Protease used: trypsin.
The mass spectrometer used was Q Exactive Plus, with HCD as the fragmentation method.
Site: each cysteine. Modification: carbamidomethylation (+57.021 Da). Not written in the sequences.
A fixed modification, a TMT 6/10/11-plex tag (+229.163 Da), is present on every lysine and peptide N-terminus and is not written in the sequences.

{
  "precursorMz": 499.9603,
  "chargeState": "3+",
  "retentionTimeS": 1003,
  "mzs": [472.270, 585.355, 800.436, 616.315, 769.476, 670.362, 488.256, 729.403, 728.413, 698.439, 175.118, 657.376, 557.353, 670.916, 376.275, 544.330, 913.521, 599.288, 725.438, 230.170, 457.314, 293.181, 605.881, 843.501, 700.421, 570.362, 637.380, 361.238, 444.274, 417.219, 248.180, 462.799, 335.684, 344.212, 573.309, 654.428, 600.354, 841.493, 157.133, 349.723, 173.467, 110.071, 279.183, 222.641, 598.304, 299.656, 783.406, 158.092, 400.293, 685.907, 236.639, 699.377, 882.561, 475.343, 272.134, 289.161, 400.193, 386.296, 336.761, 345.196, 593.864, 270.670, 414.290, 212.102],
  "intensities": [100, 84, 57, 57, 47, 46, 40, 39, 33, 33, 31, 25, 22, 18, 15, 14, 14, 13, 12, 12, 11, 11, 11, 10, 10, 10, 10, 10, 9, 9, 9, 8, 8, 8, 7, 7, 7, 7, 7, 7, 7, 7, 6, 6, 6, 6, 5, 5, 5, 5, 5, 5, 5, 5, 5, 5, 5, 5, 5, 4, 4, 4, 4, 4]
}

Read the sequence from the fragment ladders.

In neutral form, the 3+ precursor at m/z 499.9603 has a mass of 1496.859 Da.

y ions in order from the C-terminus, measured from water plus a proton (19.018):
y1 175.118: +156.100 = R
y2 289.161: +114.043 = N
y3 417.219: +128.058 = Q
y4 488.256: +71.037 = A
y5 616.315: +128.059 = Q
y6 729.403: +113.088 = L/I
y7 800.436: +71.033 = A
y8 913.521: +113.085 = L/I
Last y ion to whole peptide (MH+): 584.35 = an unresolved gap

Series: b; read from: N-terminus; start: a proton (1.007):
b1 344.212: +343.205 = N with the terminal +229.16
b2 472.270: +128.058 = Q
b3 585.355: +113.085 = L/I
b4 698.439: +113.084 = L/I
b5 769.476: +71.037 = A
b6 882.561: +113.085 = L/I

The peptide in the match is NQIIAIQAQNR, at 1496.863 Da by calculation. Telling L from I takes more than these masses.

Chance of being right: 0.99
Labelled peaks: y_1+ = 175.118; y_2+ = 289.161; y_3+ = 417.219; y_4+ = 488.256; y_5+ = 616.315; y_6+ = 729.403; y_7+ = 800.436; y_8+ = 913.521; b_1+ = 344.212; b_2+ = 472.270; b_3+ = 585.355; b_4+ = 698.439; b_5+ = 769.476; b_6+ = 882.561; y_1-NH3+ = 158.092; y_2-NH3+ = 272.134; y_3-NH3+ = 400.193; y_5-NH3+ = 599.288; y_7-NH3+ = 783.406; a_2+ = 444.274; cleaved tag = 230.170